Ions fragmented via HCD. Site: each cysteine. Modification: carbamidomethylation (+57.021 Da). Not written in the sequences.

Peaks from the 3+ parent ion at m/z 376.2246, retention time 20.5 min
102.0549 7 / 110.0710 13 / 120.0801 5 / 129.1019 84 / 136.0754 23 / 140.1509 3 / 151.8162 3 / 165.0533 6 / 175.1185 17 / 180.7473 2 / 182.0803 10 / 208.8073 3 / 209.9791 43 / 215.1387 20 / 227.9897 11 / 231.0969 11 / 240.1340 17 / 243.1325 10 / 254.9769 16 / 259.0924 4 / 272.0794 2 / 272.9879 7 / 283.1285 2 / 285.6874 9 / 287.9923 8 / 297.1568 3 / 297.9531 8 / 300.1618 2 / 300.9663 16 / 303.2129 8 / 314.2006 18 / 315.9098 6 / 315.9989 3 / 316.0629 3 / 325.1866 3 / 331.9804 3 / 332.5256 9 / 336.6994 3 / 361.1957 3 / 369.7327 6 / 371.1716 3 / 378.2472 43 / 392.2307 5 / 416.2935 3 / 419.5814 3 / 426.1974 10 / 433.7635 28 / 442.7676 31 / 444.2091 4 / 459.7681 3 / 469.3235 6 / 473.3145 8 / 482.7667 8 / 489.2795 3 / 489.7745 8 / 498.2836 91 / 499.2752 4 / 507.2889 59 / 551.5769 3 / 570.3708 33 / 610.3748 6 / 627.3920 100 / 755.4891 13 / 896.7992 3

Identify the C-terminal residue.
Arginine (R)

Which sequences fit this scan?
1) IEEKGPGLKR 0.99

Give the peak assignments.
E immonium at 102.0549; y(1) at 175.1185; a(2) at 215.1387; int(EE-CO) at 231.0969; b(2) at 243.1325; int(EE) at 259.0924; y(5)^2 at 285.6874; y(2) at 303.2129; y(6)^2 at 314.2006; int(GPGL) at 325.1866; y(7)-NH3^2 at 369.7327; y(7)^2 at 378.2472; y(3) at 416.2935; y(8)-H2O^2 at 433.7635; y(8)^2 at 442.7676; int(EEKG) at 444.2091; y(4) at 473.3145; y(9)-H2O^2 at 498.2836; y(9)^2 at 507.2889; y(5) at 570.3708; y(6) at 627.3920; y(7) at 755.4891

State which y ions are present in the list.
y1, y2, y3, y4, y5, y6, y7, y8 and y9.

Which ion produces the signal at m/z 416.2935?
m/z 416.2935, ion y(3), the last 3 residues (LKR), charge 1+.